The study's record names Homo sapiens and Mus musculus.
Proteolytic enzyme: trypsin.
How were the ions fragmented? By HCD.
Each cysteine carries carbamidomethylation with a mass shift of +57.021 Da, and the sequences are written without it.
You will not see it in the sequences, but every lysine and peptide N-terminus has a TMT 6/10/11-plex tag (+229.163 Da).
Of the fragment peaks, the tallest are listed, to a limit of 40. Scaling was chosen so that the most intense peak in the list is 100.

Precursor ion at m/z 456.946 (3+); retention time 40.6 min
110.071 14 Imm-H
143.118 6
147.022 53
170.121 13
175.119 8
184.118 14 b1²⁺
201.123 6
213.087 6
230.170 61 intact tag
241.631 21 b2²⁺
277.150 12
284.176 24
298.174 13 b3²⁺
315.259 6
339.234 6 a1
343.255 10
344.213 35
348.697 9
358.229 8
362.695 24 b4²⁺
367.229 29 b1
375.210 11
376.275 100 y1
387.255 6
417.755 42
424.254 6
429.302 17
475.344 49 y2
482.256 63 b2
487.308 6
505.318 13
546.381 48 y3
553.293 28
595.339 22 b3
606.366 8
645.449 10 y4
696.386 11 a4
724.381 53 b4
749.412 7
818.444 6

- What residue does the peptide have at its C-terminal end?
  Lysine, K.

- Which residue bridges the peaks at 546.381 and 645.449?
  For a gap of 99.068, the match is valine (V), with residue mass 99.068.

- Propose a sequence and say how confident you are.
  HDLEVAVK, very high, 99%

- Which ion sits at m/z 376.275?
  m/z 376.275 is due to y1, that is, the last residue (K), charge 1+.

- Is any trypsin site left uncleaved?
  No, none.

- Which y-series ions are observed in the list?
  y1, y2, y3 and y4.

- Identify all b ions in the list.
  b1, b2, b3 and b4.